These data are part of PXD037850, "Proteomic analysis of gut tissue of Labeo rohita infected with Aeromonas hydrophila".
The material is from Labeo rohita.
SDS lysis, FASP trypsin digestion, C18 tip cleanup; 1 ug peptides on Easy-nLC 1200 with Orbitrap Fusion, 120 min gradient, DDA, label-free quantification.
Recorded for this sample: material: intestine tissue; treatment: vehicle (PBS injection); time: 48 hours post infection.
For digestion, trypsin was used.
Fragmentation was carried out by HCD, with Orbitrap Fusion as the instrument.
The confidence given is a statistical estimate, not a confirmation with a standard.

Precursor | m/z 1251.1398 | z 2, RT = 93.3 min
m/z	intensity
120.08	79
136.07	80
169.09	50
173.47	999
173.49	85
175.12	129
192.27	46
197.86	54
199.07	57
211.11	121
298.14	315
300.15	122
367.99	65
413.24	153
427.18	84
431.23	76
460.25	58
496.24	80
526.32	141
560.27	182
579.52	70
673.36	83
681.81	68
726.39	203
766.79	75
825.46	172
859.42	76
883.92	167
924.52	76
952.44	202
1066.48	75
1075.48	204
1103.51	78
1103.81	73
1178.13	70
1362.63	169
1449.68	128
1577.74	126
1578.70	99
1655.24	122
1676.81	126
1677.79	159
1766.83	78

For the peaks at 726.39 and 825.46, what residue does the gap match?
Spacing 99.07 -> valine (V), residue mass 99.07.

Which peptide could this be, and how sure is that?
AVELLAEVVQSSSLSEADIEQQR (99%)

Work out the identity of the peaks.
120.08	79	none
136.07	80	none
169.09	50	none
173.47	999	none
173.49	85	none
175.12	129	y1
192.27	46	none
197.86	54	none
199.07	57	none
211.11	121	none
298.14	315	none
300.15	122	b3
367.99	65	none
413.24	153	b4
427.18	84	none
431.23	76	y3
460.25	58	none
496.24	80	none
526.32	141	b5
560.27	182	y4
579.52	70	none
673.36	83	y5
681.81	68	y12^2
726.39	203	b7
766.79	75	none
825.46	172	b8
859.42	76	y7
883.92	167	none
924.52	76	b9
952.44	202	none
1066.48	75	none
1075.48	204	y9
1103.51	78	none
1103.81	73	none
1178.13	70	none
1362.63	169	y12
1449.68	128	y13
1577.74	126	y14
1578.70	99	none
1655.24	122	none
1676.81	126	y15
1677.79	159	none
1766.83	78	none

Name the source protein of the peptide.
Cytochrome b-c1 complex subunit mitochondrial (ROHU_021882, A0A498MT42), residues 141 to 163.